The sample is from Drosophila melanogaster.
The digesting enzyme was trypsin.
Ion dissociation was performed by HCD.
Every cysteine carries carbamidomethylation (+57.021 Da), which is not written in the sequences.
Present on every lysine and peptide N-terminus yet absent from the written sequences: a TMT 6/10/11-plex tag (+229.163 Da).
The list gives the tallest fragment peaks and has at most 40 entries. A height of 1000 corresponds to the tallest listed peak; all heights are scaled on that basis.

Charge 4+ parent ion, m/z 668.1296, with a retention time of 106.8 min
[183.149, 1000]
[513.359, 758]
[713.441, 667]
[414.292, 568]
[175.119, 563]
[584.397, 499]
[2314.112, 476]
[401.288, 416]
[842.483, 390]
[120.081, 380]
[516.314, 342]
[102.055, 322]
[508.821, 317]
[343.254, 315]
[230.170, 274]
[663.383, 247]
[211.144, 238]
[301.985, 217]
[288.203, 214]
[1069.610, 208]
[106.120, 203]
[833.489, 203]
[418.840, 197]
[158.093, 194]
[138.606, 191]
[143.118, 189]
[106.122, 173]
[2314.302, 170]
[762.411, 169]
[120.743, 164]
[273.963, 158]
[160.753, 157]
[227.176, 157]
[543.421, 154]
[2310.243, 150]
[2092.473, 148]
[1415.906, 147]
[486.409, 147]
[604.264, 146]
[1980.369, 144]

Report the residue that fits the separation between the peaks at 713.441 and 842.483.
The residue matching the gap of 129.042 is glutamate (E), residue mass 129.043.

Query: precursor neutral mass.
2668.489 Da, where the mass equals 4 times (m/z − 1.00728).

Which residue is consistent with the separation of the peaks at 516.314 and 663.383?
Subtraction gives 147.069, which matches the residue mass of phenylalanine (F) (147.068).

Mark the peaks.
175.12 = y1 | 288.20 = y2 | 401.29 = y3 | 516.31 = y4 | 663.38 = y5 | 833.49 = y7 | 343.25 = b1 | 414.29 = b2 | 513.36 = b3 | 584.40 = b4 | 713.44 = b5 | 842.48 = b6 | 1069.61 = b8 | 158.09 = y1-NH3 | 2310.24 = y21-NH3 | 183.15 = internal-IP-CO | 211.14 = internal-IP | 227.18 = internal-IL | 102.06 = imm E | 120.08 = imm F | 230.17 = cleaved tag

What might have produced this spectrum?
LAVAEELNIPILSEDGLFDLIR
Match probability: 99%

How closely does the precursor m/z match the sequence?
The calculated m/z is 668.1295, so the error is +0.1 ppm.

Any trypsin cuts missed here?
Zero.